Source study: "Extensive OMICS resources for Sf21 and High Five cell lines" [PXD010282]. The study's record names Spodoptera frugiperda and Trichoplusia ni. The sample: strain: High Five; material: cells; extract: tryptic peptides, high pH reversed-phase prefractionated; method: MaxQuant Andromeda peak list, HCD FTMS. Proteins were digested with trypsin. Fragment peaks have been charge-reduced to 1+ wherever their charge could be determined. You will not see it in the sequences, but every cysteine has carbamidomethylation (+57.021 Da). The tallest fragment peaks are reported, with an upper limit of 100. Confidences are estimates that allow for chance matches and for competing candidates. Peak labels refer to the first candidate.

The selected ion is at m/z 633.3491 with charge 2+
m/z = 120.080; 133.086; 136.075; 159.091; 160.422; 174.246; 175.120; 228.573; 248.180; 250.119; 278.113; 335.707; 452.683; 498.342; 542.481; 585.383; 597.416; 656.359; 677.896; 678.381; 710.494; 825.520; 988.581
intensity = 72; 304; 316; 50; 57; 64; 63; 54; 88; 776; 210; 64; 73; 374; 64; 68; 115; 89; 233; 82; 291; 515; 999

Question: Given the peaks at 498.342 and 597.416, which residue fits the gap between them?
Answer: The spacing of 99.074 matches valine (V), whose residue mass is 99.068.

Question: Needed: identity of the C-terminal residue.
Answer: Arginine, symbol R.

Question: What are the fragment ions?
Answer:
mz,ion
175.120,y1
498.342,y4
597.416,y5
710.494,y6
825.520,y7
988.581,y8
278.113,b2
250.119,a2
136.075,imm. Y

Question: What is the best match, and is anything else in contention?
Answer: {"NYYDLVPILR": "almost certain"}